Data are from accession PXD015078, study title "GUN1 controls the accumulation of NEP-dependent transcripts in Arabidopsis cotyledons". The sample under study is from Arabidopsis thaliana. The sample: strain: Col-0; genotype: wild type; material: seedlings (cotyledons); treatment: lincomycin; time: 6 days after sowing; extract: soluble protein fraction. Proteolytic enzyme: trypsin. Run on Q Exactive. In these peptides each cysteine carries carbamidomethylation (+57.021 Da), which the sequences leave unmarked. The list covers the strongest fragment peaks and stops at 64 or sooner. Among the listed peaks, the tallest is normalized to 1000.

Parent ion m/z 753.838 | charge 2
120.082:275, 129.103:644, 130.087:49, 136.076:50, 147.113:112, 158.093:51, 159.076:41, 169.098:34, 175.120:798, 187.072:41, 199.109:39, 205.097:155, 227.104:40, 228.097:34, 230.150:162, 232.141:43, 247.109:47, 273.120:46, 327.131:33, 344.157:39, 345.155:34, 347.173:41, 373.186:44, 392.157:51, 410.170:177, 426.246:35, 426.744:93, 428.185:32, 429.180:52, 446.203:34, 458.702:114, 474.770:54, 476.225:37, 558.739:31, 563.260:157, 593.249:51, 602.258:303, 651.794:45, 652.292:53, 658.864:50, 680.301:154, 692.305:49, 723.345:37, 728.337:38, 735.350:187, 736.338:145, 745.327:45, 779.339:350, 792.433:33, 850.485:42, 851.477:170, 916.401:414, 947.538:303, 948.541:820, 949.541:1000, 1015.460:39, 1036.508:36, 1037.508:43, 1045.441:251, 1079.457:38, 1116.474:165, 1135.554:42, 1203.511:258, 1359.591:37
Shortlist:
1) FGVSAEHSESWDR 99%
Molecular formula: C65H91N19O23 | Monoisotopic mass: 1505.6535 Da | Share of listed intensity explained: 44% | Bond coverage: 11 of 12 | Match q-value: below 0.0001 | Measured neutral mass: 1505.661 Da | Order not shown by the fragments: W11-D12
Fragment ions:
120.082:275 [imm. F], 129.103:644 [?], 130.087:49 [?], 136.076:50 [?], 147.113:112 [?], 158.093:51 [y1-NH3+], 159.076:41 [int(SA)], 169.098:34 [?], 175.120:798 [y1+], 187.072:41 [?], 199.109:39 [?], 205.097:155 [b2+], 227.104:40 [?], 228.097:34 [?], 230.150:162 [?], 232.141:43 [?], 247.109:47 [?], 273.120:46 [y2-NH3+], 327.131:33 [?], 344.157:39 [?], 345.155:34 [?], 347.173:41 [?], 373.186:44 [b4-H2O+], 392.157:51 [?], 410.170:177 [?], 426.246:35 [?], 426.744:93 [?], 428.185:32 [?], 429.180:52 [?], 446.203:34 [?], 458.702:114 [y7++], 474.770:54 [?], 476.225:37 [y3+], 558.739:31 [y9++], 563.260:157 [y4+], 593.249:51 [y10-H2O++], 602.258:303 [y10++], 651.794:45 [y11++], 652.292:53 [y11++ 13C], 658.864:50 [?], 680.301:154 [y12++], 692.305:49 [y5+], 723.345:37 [?], 728.337:38 [b7+], 735.350:187 [?], 736.338:145 [?], 745.327:45 [precursor-NH3++], 779.339:350 [y6+], 792.433:33 [?], 850.485:42 [?], 851.477:170 [?], 916.401:414 [y7+], 947.538:303 [?], 948.541:820 [?], 949.541:1000 [?], 1015.460:39 [?], 1036.508:36 [?], 1037.508:43 [?], 1045.441:251 [y8+], 1079.457:38 [?], 1116.474:165 [y9+], 1135.554:42 [?], 1203.511:258 [y10+], 1359.591:37 [y12+]